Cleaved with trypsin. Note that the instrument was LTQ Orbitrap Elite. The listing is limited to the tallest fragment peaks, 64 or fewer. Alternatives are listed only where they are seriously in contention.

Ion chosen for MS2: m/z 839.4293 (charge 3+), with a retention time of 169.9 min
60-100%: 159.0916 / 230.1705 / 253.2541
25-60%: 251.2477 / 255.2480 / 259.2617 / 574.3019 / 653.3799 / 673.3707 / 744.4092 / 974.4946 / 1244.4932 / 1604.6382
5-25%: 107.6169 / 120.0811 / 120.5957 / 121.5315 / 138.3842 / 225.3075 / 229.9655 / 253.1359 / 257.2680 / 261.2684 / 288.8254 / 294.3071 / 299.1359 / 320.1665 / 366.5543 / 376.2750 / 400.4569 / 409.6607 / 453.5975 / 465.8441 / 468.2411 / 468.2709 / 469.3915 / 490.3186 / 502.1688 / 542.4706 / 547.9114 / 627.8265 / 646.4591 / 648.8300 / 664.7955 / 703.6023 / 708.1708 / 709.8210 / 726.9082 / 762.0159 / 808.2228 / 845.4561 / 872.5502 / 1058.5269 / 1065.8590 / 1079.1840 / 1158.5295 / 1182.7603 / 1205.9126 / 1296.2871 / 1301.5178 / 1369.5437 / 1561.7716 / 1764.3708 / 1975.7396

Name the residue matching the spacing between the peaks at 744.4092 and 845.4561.
A residue mass of 101.0477, that of threonine (T), matches the observed gap of 101.0469.

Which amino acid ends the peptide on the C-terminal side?
Residue: lysine (K).

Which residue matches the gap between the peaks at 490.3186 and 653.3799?
Gap: 163.0613 | Match: tyrosine (Y) | Residue mass: 163.0633

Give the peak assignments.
{"y1+": 376.2750, "y2+": 490.3186, "y3+": 653.3799, "y6+": 1058.5269, "b4+": 574.3019, "b5+": 673.3707, "b6+": 744.4092, "b7+": 845.4561, "b8+": 974.4946, "imm F": 120.0811, "imm W": 159.0916, "tag ion": 230.1705}

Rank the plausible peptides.
(+229.16)-ATGDVATEWGQLEEFYNK(+229.16) (99%)

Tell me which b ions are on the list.
b4, b5, b6, b7 and b8.

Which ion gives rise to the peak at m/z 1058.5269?
m/z 1058.5269 = y6+; the last 6 residues (EEFYNK), charge 1+.

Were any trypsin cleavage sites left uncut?
Count: 0.